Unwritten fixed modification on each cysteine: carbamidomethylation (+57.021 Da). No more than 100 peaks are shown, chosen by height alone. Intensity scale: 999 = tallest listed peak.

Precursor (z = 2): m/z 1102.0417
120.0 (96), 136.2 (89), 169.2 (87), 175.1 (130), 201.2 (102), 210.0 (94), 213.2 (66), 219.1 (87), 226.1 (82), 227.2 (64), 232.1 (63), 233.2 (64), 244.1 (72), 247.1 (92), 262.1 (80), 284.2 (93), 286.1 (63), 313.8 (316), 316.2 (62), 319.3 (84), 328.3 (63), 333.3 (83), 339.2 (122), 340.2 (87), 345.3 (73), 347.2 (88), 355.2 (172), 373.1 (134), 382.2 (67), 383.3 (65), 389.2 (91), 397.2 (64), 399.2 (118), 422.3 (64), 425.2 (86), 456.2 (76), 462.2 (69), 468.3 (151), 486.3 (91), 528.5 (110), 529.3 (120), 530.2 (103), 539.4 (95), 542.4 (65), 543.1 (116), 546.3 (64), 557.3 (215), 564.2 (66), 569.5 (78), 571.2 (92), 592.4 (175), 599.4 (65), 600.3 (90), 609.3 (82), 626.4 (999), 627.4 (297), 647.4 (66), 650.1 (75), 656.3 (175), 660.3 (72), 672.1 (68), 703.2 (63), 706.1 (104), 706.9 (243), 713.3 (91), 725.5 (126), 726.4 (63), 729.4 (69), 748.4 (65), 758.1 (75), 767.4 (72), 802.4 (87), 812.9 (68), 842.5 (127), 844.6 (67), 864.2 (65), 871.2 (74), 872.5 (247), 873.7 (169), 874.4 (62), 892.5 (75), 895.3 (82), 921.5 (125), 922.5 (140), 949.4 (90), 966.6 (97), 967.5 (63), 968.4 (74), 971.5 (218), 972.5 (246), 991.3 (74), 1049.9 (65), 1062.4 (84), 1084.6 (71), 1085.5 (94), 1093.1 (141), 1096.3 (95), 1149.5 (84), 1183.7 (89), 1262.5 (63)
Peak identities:
y1+ +R 175.1
y3+ +AT 347.2
y4+ +D 462.2
y8+ 892.5
y10+ +AV 1062.4
y11+ +S 1149.5
y12+ +I 1262.5
b3+ +(+42.01)-DAG 286.1
b4+ +S 373.1
b5+ +I 486.3
b6+ +A 557.3
b7+ +V 656.3
b8+ +G 713.3
b9+ +E 842.5
b4-H2O+ 355.2
b5-H2O+ 468.3
b6-H2O+ 539.4
a2+ 201.2
a4+ 345.3
a6+ 529.3
prec-H2O++ 1093.1
Top hit: (+42.01)-DAGSIAVGEVISAVDESVDATR - 0.90
PTMs: acetylation on the N-terminus | Calculated monoisotopic mass: 2202.0652 Da | Precursor mass error: +1.7 ppm | Explained intensity: 21% | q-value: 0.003

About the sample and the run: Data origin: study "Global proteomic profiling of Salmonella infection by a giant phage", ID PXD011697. Organism(s): Salmonella phage SPN3US. Sample conditions: material: cells; medium: M9CA medium with glucose. Proteolytic enzyme: trypsin. Note that the instrument was Orbitrap Fusion Lumos. MS2 resolution: low (0.5 m/z tolerance).